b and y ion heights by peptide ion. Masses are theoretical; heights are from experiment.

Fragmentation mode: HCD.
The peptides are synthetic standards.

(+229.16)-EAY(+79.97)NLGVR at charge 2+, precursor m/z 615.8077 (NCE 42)
BEGIN PEAKS
957.4280|24 b6,
900.4066|12 b5,
872.4026|29 y7,
801.3655|4 y6,
787.3225|59 b4,
673.2796|19 b3,
558.3358|7 y5,
444.2929|15 y4,
436.7049|1 y7^2,
430.2499|35 b2,
359.2128|39 b1,
331.2088|47 y3,
274.1874|16 y2,
175.1190|100 y1
END PEAKS

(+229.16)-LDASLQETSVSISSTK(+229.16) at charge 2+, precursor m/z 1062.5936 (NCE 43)
BEGIN PEAKS
1360.7157|8 b11,
1174.6154|15 b9,
1138.6517|8 y9,
1087.5833|9 b8,
1037.6040|9 y8,
986.5356|30 b7,
950.5720|13 y7,
857.4930|45 b6,
851.5035|32 y6,
764.4716|20 y5,
729.4344|17 b5,
651.3875|61 y4,
616.3503|42 b4,
564.3555|27 y3,
529.3184|31 b3,
477.3234|37 y2,
458.2812|68 b2,
376.2757|87 y1,
343.2543|100 b1
END PEAKS

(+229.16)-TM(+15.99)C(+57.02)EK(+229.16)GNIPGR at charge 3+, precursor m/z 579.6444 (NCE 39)
BEGIN PEAKS
781.9072|13 b10^2,
704.8701|38 b8^2,
703.8577|8 y10^2,
648.3281|72 b7^2,
630.3400|26 y9^2,
613.3416|36 y6,
591.3066|8 b6^2,
562.7958|10 b5^2,
556.3202|8 y5,
550.3247|41 y8^2,
485.8034|54 y7^2,
478.2533|5 b2,
442.2773|15 y4,
331.2179|28 b1,
329.1932|74 y3,
232.1404|5 y2,
175.1190|100 y1
END PEAKS

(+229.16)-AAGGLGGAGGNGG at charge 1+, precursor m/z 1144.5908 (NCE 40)
BEGIN PEAKS
898.4944|3 b10,
841.4730|7 b9,
784.4515|10 b8,
713.4144|32 b7,
656.3929|36 b6,
599.3714|27 b5,
486.2874|97 b4,
429.2659|50 b3,
372.2444|47 b2,
301.2073|100 b1
END PEAKS

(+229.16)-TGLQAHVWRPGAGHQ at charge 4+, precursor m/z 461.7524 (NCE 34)
BEGIN PEAKS
1007.5170|13 y9,
908.4485|24 y8,
837.4780|4 b6,
780.9335|80 b13^2,
752.4227|12 b12^2,
722.3693|8 y7,
700.4191|68 b5,
639.8671|8 b9^2,
629.3820|73 b4,
608.3101|11 y11^2,
572.7916|26 y10^2,
566.6443|18 b14^3,
566.2681|21 y6,
561.8165|4 b8^2,
520.9581|35 b13^3,
505.2639|6 y14^3,
504.2621|36 y9^2,
501.9509|5 b12^3,
501.3234|100 b3,
486.2567|5 y13^3,
468.7769|17 b7^2,
454.7279|25 y8^2,
426.9138|9 b9^3,
419.2426|49 b6^2,
388.2393|71 b2,
382.1968|15 y10^3,
361.6883|4 y7^2,
341.1568|3 y3,
331.2179|9 b1,
284.1353|8 y2,
147.0764|64 y1
END PEAKS

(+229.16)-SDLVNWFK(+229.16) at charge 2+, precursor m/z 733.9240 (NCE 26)
BEGIN PEAKS
1150.6458|10 y7,
1091.5723|18 b7,
1035.6189|46 y6,
944.5039|22 b6,
922.5348|22 y5,
823.4664|56 y4,
758.4246|32 b5,
709.4235|29 y3,
644.3817|56 b4,
545.3132|34 b3,
523.3442|39 y2,
432.2292|100 b2,
376.2757|52 y1,
317.2022|17 b1
END PEAKS

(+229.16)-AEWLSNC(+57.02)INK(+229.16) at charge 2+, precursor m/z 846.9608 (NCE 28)
BEGIN PEAKS
1392.7144|8 y9,
1317.6459|8 b9,
1263.6718|19 y8,
1203.6029|11 b8,
1090.5189|11 b7,
1077.5924|25 y7,
964.5084|59 y6,
930.4882|12 b6,
877.4763|24 y5,
816.4453|32 b5,
763.4333|24 y4,
729.4133|69 b4,
616.3292|65 b3,
603.4027|18 y3,
490.3187|57 y2,
430.2499|100 b2,
376.2757|56 y1,
301.2073|50 b1
END PEAKS

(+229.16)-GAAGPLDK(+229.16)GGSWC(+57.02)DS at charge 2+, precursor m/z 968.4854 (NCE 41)
BEGIN PEAKS
1450.6833|3 y11,
1125.5197|17 y8,
915.9641|9 b14^2,
811.4511|84 b7,
778.4353|3 b12^2,
696.4242|21 b6,
685.3956|19 b11^2,
641.8796|12 b10^2,
613.3689|10 b9^2,
584.8582|10 b8^2,
583.3401|10 b5,
486.2874|67 b4,
429.2659|75 b3,
381.1075|8 y3,
358.2288|100 b2,
287.1917|64 b1
END PEAKS

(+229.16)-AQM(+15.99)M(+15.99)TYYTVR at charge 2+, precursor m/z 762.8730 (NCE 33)
BEGIN PEAKS
987.4477|7 b6,
949.4448|4 y7,
824.3844|10 b5,
802.4094|13 y6,
701.3617|49 y5,
576.3013|10 b3,
538.2984|11 y4,
429.2659|35 b2,
375.2350|12 y3,
301.2073|66 b1,
274.1874|13 y2,
175.1190|100 y1
END PEAKS

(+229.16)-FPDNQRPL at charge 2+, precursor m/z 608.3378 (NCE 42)
BEGIN PEAKS
987.5209|8 b6,
839.4370|48 y7,
831.4199|14 b5,
742.3842|5 y6,
703.3613|19 b4,
627.3573|69 y5,
589.3184|66 b3,
513.3143|6 y4,
494.2641|13 b6^2,
474.2914|4 b2,
385.2558|9 y3,
377.2386|100 b1,
229.1547|56 y2
END PEAKS

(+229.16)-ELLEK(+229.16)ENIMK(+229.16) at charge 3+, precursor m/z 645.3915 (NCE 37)
BEGIN PEAKS
1314.7670|7 b7,
1200.7240|8 b6,
863.4858|30 y5,
788.4808|53 y9^2,
779.9494|32 b9^2,
734.4432|46 y4,
731.9388|30 y8^2,
714.4235|91 b4,
675.3968|25 y7^2,
657.8871|100 b7^2,
620.4003|31 y3,
610.8755|43 y6^2,
600.8657|37 b6^2,
585.3809|41 b3,
536.3444|24 b5^2,
507.3162|75 y2,
472.2969|57 b2,
376.2757|81 y1,
359.2128|78 b1
END PEAKS